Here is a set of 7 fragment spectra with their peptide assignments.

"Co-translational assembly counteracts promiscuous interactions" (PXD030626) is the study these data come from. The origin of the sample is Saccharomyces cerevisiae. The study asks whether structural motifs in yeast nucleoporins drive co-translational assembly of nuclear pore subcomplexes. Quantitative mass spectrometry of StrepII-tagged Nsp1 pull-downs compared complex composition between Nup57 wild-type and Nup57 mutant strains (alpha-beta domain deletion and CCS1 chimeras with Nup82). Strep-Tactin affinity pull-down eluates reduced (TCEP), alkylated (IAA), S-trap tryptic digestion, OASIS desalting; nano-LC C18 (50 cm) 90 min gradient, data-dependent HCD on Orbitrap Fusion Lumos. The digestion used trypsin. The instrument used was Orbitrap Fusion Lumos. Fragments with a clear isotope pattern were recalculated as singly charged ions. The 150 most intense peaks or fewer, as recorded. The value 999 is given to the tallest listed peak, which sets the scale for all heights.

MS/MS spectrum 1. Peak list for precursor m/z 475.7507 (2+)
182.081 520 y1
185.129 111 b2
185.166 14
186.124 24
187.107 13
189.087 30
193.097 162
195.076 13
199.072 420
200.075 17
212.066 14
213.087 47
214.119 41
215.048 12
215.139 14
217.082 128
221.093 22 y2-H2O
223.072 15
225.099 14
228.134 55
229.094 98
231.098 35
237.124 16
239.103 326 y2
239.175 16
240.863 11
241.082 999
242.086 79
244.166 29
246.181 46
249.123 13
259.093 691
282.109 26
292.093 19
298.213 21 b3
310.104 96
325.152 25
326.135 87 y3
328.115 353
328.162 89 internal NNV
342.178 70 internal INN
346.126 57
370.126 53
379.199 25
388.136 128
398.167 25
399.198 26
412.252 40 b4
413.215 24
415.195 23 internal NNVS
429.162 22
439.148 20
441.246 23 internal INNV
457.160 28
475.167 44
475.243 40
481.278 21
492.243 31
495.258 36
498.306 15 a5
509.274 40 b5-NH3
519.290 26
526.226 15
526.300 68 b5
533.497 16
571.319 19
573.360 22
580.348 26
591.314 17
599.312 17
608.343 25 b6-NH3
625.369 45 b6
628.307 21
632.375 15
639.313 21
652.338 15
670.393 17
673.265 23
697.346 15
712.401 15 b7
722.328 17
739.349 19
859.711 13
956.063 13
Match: ALINNVSGY 0.99

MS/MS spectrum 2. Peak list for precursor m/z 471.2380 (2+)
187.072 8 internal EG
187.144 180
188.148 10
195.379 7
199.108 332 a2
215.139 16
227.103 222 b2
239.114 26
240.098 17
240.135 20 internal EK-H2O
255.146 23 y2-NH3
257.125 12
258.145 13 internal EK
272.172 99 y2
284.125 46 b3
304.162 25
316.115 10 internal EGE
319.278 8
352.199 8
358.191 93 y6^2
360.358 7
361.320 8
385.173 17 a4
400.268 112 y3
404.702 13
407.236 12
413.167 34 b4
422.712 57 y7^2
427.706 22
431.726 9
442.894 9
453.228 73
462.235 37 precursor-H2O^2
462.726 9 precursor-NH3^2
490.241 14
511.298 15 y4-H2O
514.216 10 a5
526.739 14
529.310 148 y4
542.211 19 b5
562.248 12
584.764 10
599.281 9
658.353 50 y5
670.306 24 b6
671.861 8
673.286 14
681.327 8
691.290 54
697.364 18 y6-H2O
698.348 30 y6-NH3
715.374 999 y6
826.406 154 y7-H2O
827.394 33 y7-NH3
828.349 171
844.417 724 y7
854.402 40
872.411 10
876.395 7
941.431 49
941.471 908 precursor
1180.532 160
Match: PEGEEKPR 0.99

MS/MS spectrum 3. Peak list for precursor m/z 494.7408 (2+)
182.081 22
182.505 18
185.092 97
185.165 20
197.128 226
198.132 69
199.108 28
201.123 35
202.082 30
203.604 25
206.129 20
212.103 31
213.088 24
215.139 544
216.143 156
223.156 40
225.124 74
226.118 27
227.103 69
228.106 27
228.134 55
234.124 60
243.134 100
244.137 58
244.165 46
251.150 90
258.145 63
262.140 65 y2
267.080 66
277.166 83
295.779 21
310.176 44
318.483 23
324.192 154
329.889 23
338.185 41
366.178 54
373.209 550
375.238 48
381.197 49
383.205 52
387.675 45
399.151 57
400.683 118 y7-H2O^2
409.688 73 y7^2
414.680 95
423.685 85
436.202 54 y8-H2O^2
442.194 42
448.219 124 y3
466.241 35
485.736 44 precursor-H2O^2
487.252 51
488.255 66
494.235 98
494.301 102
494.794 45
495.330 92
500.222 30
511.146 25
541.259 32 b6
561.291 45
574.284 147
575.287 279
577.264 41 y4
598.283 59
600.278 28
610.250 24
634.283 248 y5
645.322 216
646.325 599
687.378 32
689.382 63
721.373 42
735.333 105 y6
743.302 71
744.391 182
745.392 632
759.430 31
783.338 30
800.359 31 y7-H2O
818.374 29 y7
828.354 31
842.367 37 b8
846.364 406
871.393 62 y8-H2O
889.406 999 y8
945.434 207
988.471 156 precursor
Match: VAT(-18.01)TGEWDK 0.85

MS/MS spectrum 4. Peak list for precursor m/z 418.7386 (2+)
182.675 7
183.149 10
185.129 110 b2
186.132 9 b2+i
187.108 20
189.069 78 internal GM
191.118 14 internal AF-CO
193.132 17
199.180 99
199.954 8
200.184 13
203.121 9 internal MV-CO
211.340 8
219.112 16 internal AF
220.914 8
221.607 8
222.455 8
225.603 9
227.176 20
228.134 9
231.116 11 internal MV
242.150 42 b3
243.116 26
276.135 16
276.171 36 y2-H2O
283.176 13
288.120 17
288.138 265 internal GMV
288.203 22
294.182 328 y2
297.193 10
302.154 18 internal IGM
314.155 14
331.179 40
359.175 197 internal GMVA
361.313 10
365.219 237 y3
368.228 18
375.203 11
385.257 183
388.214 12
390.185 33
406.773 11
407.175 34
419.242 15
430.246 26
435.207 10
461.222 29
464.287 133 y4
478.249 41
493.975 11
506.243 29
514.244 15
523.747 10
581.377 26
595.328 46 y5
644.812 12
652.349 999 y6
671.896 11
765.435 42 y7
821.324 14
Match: AIGMVAFK 0.99

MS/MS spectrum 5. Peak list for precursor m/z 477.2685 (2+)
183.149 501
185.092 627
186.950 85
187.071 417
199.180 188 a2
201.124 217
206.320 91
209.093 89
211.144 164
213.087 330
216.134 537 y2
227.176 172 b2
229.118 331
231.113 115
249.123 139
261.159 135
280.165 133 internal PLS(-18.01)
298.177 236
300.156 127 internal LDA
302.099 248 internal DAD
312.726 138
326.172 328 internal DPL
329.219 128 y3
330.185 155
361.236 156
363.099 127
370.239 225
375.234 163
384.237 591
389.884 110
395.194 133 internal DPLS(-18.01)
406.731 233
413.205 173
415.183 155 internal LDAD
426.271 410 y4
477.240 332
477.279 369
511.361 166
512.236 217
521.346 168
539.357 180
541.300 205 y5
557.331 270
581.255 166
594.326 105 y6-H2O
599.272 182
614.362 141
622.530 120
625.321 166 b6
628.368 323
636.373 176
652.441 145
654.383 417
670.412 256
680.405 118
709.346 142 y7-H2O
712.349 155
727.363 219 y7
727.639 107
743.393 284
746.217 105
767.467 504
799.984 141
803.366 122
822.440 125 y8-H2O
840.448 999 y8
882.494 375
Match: ILDADPLS(-18.01)K 0.90

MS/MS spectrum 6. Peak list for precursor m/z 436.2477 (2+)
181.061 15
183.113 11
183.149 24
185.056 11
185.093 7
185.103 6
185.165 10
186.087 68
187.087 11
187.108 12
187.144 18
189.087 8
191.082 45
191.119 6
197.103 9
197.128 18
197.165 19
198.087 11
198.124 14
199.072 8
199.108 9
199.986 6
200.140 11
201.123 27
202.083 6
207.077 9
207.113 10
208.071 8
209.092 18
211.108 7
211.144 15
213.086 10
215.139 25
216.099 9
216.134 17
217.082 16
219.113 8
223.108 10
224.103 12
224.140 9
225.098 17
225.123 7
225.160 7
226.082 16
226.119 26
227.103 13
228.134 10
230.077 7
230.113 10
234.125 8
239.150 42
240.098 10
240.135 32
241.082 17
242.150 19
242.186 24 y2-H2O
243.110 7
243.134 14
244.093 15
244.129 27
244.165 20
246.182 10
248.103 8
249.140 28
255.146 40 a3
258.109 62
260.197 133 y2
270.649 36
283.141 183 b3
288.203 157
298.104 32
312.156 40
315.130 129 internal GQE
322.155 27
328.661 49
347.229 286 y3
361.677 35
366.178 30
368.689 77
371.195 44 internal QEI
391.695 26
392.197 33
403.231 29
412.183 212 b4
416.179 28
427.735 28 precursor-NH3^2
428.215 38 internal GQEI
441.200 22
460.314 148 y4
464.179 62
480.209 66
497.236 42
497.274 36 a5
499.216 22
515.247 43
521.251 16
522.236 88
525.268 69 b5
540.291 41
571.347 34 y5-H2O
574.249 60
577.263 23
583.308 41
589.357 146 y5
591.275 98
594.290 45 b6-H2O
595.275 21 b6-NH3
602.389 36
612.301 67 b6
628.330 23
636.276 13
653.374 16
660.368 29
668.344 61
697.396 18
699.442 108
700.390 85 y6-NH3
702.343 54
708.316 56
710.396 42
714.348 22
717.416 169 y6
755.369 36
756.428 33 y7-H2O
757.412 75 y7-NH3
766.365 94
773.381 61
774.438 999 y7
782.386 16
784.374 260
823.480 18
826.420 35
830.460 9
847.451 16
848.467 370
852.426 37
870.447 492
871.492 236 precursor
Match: PGQEISLK 0.99

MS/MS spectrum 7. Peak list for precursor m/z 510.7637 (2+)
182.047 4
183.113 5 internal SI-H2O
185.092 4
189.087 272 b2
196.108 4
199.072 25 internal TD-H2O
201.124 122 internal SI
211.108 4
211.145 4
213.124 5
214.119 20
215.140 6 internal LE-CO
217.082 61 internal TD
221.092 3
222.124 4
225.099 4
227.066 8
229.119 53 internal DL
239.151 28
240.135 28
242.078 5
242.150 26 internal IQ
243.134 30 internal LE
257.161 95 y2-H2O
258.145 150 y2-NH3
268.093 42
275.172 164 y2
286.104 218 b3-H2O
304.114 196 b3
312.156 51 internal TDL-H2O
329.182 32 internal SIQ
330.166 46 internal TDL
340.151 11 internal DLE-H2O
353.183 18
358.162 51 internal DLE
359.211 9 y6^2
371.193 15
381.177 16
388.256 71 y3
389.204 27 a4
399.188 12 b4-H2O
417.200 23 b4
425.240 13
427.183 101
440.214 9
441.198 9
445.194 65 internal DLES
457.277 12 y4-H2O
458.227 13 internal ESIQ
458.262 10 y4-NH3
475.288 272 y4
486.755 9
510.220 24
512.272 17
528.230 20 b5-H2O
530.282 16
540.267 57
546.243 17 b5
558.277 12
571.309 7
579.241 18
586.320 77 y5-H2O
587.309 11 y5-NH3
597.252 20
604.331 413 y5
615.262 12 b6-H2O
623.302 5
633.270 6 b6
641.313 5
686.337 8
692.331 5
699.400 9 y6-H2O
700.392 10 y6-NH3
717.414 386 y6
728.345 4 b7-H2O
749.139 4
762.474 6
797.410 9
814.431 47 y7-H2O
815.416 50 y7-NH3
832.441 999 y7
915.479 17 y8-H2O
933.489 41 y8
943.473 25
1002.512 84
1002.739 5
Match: STDLESIQK 0.99